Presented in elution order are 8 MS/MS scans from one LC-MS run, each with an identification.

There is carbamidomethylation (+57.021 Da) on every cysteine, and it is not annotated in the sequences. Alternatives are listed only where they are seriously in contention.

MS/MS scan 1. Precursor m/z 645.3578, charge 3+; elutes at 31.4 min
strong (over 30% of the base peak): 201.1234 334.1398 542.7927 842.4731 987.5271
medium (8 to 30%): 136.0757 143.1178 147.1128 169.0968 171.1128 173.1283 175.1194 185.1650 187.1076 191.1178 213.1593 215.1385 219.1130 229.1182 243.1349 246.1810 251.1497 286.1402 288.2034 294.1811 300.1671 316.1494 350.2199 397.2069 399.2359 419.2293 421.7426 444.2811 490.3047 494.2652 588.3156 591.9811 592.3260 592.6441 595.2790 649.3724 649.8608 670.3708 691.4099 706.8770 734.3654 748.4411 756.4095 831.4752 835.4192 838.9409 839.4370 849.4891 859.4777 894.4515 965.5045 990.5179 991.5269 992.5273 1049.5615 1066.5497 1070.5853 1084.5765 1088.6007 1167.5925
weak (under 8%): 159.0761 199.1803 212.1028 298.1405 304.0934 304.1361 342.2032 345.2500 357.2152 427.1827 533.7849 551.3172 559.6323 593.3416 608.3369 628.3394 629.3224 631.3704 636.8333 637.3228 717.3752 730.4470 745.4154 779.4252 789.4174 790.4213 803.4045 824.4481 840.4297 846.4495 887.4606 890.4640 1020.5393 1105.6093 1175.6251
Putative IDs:
- LHVIEVGTPPTGNQPFVK with an M+1 precursor: secure
Assigned peaks: 147.1128 y1, 246.1810 y2, 490.3047 y4, 789.4174 y7, 890.4640 y8, 987.5271 y9, 494.2652 y9++, 1084.5765 y10, 542.7927 y10++, 251.1497 b2, 350.2199 b3, 691.4099 b6, 748.4411 b7, 849.4891 b8, 1066.5497 y10-H2O, 533.7849 y10-H2O++, 1167.5925 y11-H2O, 831.4752 b8-H2O, 592.3260 b12-H2O++, 286.1402 EVG internal, 342.2032 VIE internal, 397.2069 TPPT internal, 595.2790 PPTGNQ internal, 790.4213 y7 isotope

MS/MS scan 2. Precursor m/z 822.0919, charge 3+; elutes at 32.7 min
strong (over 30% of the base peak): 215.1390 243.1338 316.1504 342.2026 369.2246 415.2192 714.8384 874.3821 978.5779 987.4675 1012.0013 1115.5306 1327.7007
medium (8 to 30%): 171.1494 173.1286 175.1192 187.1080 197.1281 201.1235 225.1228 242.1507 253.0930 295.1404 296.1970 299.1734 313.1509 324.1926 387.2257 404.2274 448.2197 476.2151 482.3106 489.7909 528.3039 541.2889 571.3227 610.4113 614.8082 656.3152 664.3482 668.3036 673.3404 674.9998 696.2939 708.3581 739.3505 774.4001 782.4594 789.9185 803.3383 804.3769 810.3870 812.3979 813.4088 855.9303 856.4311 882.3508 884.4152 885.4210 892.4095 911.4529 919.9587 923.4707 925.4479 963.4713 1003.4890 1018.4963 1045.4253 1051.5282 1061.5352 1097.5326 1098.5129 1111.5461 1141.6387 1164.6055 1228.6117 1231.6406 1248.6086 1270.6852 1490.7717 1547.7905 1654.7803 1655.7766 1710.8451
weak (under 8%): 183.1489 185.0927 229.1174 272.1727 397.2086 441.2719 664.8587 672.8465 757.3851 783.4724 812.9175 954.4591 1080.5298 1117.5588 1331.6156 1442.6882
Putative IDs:
- ELVVPSQYGYGEYPVGDKIPPR with an M+1 precursor: secure
Assigned peaks: 175.1192 y1, 272.1727 y2, 369.2246 y3, 482.3106 y4, 610.4113 y5, 782.4594 y7, 978.5779 y9, 489.7909 y9++, 1141.6387 y10, 571.3227 y10++, 1270.6852 y11, 1327.7007 y12, 664.3482 y12++, 1490.7717 y13, 1547.7905 y14, 774.4001 y14++, 1710.8451 y15, 855.9303 y15++, 919.9587 y16++, 963.4713 y17++, 1012.0013 y18++, 1061.5352 y19++, 243.1338 b2, 342.2026 b3, 441.2719 b4, 911.4529 y16-NH3++, 954.4591 y17-H2O++, 1003.4890 y18-NH3++, 225.1228 b2-H2O, 324.1926 b3-H2O, 215.1390 a2, 185.0927 PS internal, 197.1281 VP internal, 295.1404 PSQ-H2O internal, 296.1970 VVP internal, 313.1509 PSQ internal, 476.2151 PSQY internal, 856.4311 y15++ isotope

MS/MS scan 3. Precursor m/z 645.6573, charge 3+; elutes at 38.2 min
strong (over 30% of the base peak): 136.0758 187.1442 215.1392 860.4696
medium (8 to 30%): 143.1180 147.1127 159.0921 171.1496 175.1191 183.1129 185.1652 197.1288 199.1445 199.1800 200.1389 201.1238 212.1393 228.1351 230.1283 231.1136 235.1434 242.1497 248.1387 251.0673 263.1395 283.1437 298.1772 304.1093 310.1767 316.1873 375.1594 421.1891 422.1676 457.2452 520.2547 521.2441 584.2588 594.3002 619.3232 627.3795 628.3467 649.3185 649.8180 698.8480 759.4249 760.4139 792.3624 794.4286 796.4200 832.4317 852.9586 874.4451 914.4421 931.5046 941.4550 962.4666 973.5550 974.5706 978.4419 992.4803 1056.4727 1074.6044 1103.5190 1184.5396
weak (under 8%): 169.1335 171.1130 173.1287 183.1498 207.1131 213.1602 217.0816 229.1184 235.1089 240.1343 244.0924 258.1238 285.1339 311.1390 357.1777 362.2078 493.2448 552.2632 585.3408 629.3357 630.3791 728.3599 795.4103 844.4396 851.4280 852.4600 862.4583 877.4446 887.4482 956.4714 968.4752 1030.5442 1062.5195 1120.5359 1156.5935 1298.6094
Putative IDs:
- QFYVVLQDM(+15.99)SLHFYK with an M+1 precursor: secure
Assigned peaks: 147.1127 y1, 310.1767 y2, 457.2452 y3, 594.3002 y4, 794.4286 y6, 941.4550 y7, 1056.4727 y8, 1184.5396 y9, 649.3185 y10++, 698.8480 y11++, 992.4803 y8-CH4SO, 1120.5359 y9-CH4SO, 584.2588 y9-NH3++, 258.1238 b2-H2O, 421.1891 b3-H2O, 422.1676 b3-NH3, 520.2547 b4-H2O, 521.2441 b4-NH3, 619.3232 b5-H2O, 860.4696 b7-H2O, 248.1387 a2, 357.1777 LQD internal, 362.2078 YVV internal, 136.0758 Y immonium, 649.8180 y10++ isotope

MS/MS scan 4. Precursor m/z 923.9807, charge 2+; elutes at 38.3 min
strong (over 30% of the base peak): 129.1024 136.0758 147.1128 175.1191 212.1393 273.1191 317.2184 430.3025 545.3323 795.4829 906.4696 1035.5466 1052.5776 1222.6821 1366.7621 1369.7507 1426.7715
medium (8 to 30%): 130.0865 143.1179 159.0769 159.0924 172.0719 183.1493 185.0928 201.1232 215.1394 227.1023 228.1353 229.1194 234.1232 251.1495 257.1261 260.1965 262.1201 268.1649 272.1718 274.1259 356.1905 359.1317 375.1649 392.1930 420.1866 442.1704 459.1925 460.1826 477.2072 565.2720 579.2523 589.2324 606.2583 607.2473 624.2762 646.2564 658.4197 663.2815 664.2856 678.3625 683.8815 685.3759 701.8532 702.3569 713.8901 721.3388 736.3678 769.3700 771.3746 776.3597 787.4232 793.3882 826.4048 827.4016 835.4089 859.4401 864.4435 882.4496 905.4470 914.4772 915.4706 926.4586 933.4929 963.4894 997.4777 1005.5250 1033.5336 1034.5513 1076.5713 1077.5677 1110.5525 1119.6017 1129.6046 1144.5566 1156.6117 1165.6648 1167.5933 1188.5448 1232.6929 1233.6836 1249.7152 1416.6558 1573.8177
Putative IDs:
- TGNFGFGIQEHIDLGIK with an M+1 precursor: secure
Assigned peaks: 147.1128 y1, 260.1965 y2, 317.2184 y3, 430.3025 y4, 545.3323 y5, 658.4197 y6, 795.4829 y7, 1052.5776 y9, 1165.6648 y10, 1222.6821 y11, 1369.7507 y12, 685.3759 y12++, 1426.7715 y13, 713.8901 y13++, 787.4232 y14++, 159.0769 b2, 273.1191 b3, 420.1866 b4, 477.2072 b5, 624.2762 b6, 1188.5448 b11, 1416.6558 b13, 129.1024 y1-H2O, 130.0865 y1-NH3, 1034.5513 y9-H2O, 1035.5466 y9-NH3, 864.4435 y16-NH3++, 460.1826 b5-NH3, 607.2473 b6-NH3, 663.2815 b7-H2O, 392.1930 a4, 914.4772 prec-H2O++, 172.0719 GN internal, 201.1232 ID-CO internal, 229.1194 ID internal, 234.1232 NF-CO internal, 251.1495 HI internal, 262.1201 NF internal, 664.2856 b7-H2O isotope

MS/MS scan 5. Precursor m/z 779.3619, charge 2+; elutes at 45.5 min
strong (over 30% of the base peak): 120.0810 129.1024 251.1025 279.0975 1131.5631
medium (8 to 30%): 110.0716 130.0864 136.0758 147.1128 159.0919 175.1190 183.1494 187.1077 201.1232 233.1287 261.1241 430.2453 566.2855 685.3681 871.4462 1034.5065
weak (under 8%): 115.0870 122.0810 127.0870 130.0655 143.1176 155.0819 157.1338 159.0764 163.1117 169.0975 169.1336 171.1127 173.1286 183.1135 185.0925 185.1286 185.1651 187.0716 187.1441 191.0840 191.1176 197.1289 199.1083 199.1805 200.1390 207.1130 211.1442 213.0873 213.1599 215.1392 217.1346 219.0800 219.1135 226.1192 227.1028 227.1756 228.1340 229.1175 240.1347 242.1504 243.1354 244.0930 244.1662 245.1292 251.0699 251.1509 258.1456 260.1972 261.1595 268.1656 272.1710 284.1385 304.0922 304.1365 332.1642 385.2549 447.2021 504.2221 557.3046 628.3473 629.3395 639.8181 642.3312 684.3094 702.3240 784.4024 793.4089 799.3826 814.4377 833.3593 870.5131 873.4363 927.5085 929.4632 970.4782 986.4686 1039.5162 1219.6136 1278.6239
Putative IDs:
- DYFPYWGPTPWK with an M+1 precursor: secure
Assigned peaks: 147.1128 y1, 430.2453 y3, 628.3473 y5, 685.3681 y6, 871.4462 y7, 1034.5065 y8, 1131.5631 y9, 566.2855 y9++, 1278.6239 y10, 639.8181 y10++, 279.0975 b2, 129.1024 y1-H2O, 130.0864 y1-NH3, 251.1025 a2, 127.0870 GP-CO internal, 155.0819 GP internal, 171.1127 PT-CO internal, 199.1083 PT internal, 217.1346 FP-CO internal, 233.1287 PY-CO internal, 245.1292 FP internal, 261.1241 PY internal, 284.1385 PW internal, 447.2021 PYW internal, 504.2221 PYWG internal, 702.3240 PYWGPT internal, 120.0810 F immonium, 136.0758 Y immonium, 159.0919 W immonium

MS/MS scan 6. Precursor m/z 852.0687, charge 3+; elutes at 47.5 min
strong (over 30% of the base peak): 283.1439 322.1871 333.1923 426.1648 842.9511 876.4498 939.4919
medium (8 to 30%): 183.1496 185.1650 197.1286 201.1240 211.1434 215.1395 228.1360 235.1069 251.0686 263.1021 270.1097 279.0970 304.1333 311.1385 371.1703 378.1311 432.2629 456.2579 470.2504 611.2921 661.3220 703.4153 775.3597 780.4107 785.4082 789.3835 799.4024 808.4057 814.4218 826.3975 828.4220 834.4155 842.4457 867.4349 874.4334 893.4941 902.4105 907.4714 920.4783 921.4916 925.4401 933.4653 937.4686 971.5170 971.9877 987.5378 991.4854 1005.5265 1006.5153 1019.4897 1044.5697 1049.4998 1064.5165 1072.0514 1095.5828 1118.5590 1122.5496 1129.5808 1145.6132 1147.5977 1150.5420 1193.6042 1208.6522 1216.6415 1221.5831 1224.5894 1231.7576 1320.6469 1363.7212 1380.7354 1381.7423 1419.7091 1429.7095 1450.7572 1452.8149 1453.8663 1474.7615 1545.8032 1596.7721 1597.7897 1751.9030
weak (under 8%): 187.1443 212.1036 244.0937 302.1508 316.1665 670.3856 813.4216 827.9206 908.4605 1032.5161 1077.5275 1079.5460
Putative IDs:
- FYDFDNPGFSFATGHFTAVVWK with an M+1 precursor: secure
Assigned peaks: 333.1923 y2, 432.2629 y3, 703.4153 y6, 987.5378 y8, 1044.5697 y9, 1145.6132 y10, 1216.6415 y11, 1363.7212 y12, 1450.7572 y13, 1597.7897 y14, 799.4024 y14++, 827.9206 y15++, 1751.9030 y16, 876.4498 y16++, 933.4653 y17++, 1064.5165 y19++, 311.1385 b2, 426.1648 b3, 316.1665 y2-NH3, 867.4349 y16-H2O++, 283.1439 a2, 302.1508 PGF internal, 378.1311 DFD internal, 456.2579 AVVW internal, 828.4220 y15++ isotope

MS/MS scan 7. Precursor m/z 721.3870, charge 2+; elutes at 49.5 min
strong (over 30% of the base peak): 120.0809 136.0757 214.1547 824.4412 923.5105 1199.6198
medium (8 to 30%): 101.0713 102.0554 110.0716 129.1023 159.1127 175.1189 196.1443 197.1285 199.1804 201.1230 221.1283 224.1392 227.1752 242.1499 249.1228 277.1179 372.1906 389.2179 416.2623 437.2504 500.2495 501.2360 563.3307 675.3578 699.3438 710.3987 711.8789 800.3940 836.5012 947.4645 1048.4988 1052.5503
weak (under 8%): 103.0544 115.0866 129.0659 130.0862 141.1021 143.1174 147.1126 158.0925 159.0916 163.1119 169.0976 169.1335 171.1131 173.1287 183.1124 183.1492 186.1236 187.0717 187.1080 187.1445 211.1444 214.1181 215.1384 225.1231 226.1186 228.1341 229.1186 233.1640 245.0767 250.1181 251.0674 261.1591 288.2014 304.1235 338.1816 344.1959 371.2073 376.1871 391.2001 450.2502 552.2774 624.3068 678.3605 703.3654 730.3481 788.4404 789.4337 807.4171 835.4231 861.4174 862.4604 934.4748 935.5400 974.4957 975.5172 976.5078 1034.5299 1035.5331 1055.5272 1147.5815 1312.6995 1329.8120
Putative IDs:
- QLFEVNFFGALR with an M+1 precursor: secure
Assigned peaks: 175.1189 y1, 288.2014 y2, 416.2623 y4, 563.3307 y5, 710.3987 y6, 824.4412 y7, 923.5105 y8, 1052.5503 y9, 1199.6198 y10, 1312.6995 y11, 242.1499 b2, 389.2179 b3, 158.0925 y1-NH3, 807.4171 y7-NH3, 1035.5331 y9-NH3, 224.1392 b2-H2O, 225.1231 b2-NH3, 371.2073 b3-H2O, 372.1906 b3-NH3, 500.2495 b4-H2O, 501.2360 b4-NH3, 861.4174 b7-NH3, 101.0713 a1, 214.1547 a2, 711.8789 prec-H2O++, 129.0659 GA internal, 186.1236 VN-CO internal, 201.1230 EV-CO internal, 214.1181 VN internal, 229.1186 EV internal, 233.1640 LF-CO internal, 249.1228 FE-CO internal, 261.1591 LF internal, 277.1179 FE internal, 376.1871 FEV internal, 102.0554 E immonium, 120.0809 F immonium

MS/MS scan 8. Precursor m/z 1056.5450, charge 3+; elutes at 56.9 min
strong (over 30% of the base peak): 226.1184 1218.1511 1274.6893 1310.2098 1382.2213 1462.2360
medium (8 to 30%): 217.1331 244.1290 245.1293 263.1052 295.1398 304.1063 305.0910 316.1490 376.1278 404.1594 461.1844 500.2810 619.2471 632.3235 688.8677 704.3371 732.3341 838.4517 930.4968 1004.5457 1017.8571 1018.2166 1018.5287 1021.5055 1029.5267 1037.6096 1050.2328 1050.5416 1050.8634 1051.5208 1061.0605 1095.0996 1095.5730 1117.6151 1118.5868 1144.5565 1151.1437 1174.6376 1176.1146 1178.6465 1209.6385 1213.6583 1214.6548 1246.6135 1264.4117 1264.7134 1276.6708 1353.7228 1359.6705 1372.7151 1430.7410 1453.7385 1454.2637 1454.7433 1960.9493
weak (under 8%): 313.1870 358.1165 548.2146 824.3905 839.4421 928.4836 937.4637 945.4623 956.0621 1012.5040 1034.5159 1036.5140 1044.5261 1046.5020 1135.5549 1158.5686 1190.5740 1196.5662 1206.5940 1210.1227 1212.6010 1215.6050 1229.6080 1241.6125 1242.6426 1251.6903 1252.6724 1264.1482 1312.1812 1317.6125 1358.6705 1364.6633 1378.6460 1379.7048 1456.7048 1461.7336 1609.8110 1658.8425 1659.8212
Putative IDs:
- DKCGSAISNLNFAIWILGNFGTVEEVRR with an M+1 precursor: secure
Assigned peaks: 632.3235 y11++, 688.8677 y12++, 838.4517 y14++, 930.4968 y16++, 1061.0605 y18++, 1117.6151 y19++, 1174.6376 y20++, 1218.1511 y21++, 1274.6893 y22++, 1310.2098 y23++, 1353.7228 y24++, 1382.2213 y25++, 1462.2360 y26++, 244.1290 b2, 404.1594 b3, 461.1844 b4, 548.2146 b5, 619.2471 b6, 732.3341 b7, 1046.5020 b10, 1378.6460 b13, 1190.5740 b22++, 928.4836 y8-NH3, 1246.6135 y11-NH3, 1658.8425 y14-NH3, 1209.6385 y21-NH3++, 1453.7385 y26-NH3++, 226.1184 b2-H2O, 1659.8212 b15-H2O, 1029.5267 b19-NH3++, 704.3371 a7, 1050.5416 prec-NH3+++, 305.0910 CGS internal, 376.1278 CGSA internal

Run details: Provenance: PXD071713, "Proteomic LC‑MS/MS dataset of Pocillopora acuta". The sample analysed here came from Pocillopora acuta. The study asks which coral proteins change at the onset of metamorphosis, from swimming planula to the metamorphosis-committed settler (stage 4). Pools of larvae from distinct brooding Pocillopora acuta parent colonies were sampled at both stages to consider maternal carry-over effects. The sample: material: whole larvae (pool of 10); time: stage 4 settler. Cleavage enzyme: trypsin. Run on Q Exactive HF, fragmented with HCD.